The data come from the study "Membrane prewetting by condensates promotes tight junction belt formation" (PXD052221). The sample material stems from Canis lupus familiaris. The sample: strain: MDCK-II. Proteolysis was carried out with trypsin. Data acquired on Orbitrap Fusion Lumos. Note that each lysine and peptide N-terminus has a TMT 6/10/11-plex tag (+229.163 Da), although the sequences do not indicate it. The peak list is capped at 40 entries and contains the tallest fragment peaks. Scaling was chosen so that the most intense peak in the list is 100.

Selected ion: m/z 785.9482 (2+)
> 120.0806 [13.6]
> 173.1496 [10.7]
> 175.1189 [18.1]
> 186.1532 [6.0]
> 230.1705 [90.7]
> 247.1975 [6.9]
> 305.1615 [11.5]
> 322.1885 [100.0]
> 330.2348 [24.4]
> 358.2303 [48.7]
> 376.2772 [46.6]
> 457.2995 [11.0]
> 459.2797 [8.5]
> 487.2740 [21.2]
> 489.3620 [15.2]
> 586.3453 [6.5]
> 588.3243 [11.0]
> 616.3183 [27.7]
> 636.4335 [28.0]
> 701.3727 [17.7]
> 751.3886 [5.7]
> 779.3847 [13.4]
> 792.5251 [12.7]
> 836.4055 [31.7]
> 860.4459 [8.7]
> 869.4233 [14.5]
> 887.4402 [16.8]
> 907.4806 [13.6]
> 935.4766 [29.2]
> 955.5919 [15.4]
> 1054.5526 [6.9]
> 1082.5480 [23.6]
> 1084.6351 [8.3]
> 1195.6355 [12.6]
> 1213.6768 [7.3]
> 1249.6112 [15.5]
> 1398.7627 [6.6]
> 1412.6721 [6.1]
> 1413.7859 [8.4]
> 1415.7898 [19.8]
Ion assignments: [(376.2772, "y1"), (489.3620, "y2"), (636.4335, "y3"), (792.5251, "y5"), (955.5919, "y6"), (1084.6351, "y7"), (1213.6768, "y8"), (358.2303, "b1"), (487.2740, "b2"), (616.3183, "b3"), (779.3847, "b4"), (836.4055, "b5"), (935.4766, "b6"), (1082.5480, "b7"), (1195.6355, "b8"), (330.2348, "a1"), (459.2797, "a2"), (588.3243, "a3"), (751.3886, "a4"), (907.4806, "a6"), (1054.5526, "a7"), (120.0806, "imm F"), (230.1705, "cleaved tag")]
Rank 1: QEEYGVFIK
Confidence: almost certain, 99%
Also possible: none
Chemical formula: C68[13C]8H117N13[15N]2O20 | Calculated mass: 1569.8808 Da | Precursor mass error: +0.6 ppm | Share of listed intensity explained: 64% | Backbone bonds with an ion: 8 of 8 | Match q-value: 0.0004 | Precursor neutral mass: 1569.882 Da | Order not fixed by the main ion series: none